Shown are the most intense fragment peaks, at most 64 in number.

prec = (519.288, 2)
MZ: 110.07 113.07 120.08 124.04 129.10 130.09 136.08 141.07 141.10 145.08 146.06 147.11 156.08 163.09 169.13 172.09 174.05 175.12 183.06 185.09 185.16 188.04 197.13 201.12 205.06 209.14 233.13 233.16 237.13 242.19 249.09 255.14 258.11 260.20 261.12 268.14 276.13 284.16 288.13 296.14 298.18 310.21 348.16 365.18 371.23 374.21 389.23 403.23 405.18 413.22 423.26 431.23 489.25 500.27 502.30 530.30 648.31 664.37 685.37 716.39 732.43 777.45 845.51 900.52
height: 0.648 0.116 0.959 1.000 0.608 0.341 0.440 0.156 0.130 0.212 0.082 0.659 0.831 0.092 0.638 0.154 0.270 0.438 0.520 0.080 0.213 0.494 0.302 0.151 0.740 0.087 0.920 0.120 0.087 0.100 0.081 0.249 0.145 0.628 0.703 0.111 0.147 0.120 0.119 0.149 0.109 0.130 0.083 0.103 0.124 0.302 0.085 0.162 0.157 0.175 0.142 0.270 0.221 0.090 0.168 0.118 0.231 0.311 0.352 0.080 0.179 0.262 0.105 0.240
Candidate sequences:
  M(+15.99)LLFQELK (prob. 99%)
PTMs: oxidation on M1
Calculated monoisotopic mass: 1036.5627 Da
Explained intensity: 38%
Bond coverage: 5 of 7
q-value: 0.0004
Measured neutral mass: 1036.561 Da
Assigned peaks:
immonium F 120.08
y1-18 129.10
y1-17 130.09
y1 147.11
b2-64 197.13
a2 233.13
y2-18 242.19
y2 260.20
b2 261.12
b3-64 310.21
y3-18 371.23
b3 374.21
y3 389.23
FQE internal 405.18
y4-17 500.27
LLFQ internal 502.30
y5 664.37
y6 777.45

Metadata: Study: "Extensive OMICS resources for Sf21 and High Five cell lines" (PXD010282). The study covers Spodoptera frugiperda and Trichoplusia ni. Recorded for this sample: strain: Sf21; material: cells; extract: tryptic peptides, high pH reversed-phase prefractionated; method: MaxQuant Andromeda peak list, HCD FTMS. Proteolytic enzyme: trypsin. Multiply charged fragments may be listed at their singly charged m/z, since the data were charge-deconvoluted.